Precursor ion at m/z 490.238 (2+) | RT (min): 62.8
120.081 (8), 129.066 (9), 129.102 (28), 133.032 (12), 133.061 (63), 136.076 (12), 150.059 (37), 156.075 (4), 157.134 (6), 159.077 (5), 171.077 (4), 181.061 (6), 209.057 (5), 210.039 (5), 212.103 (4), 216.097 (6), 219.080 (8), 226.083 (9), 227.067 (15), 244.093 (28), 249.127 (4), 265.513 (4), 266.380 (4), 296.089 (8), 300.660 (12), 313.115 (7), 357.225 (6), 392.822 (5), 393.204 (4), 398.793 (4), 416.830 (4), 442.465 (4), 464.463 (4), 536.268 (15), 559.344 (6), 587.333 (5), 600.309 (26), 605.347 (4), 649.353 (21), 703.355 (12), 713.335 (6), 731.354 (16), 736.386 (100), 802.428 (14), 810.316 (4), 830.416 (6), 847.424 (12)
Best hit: DQSIRMVM, high
PTMs: none
Formula: C39H70N12O13S2
Explained intensity: 59%
Backbone bonds with an ion: 6 of 7
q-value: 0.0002
Source protein: Cleavage and polyadenylation specificity factor subunit 6 (LOC113500207, A0A7E5W943)
Protein positions: 137-144
Taxon: Trichoplusia ni
Order taken from the database: D1-Q2
Matched peaks: 150.059 y1; 216.097 a2; 226.083 b2-H2O; 227.067 b2-NH3; 244.093 b2; 249.127 y2; 300.660 b5^2; 313.115 b3-H2O; 357.225 int(SIR); 536.268 y4; 600.309 b5; 649.353 y5; 703.355 a6; 713.335 b6-H2O; 731.354 b6; 736.386 y6; 802.428 a7; 830.416 b7; 847.424 y7-NH3

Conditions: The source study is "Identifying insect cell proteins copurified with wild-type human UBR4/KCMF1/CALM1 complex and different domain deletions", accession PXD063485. organism=Trichoplusia ni. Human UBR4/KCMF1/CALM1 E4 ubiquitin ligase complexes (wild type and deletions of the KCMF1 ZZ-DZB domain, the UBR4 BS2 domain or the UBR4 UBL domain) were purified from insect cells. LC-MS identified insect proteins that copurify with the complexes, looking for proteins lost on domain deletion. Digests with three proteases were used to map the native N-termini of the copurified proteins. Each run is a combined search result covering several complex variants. The sample: strain: High Five cells; material: purified recombinant human UBR4/KCMF1/CALM1 complex with copurified insect proteins; extract: HisTrap affinity and size-exclusion purification. The sample was digested using Asp-N. Setup: Orbitrap Exploris 480, HCD.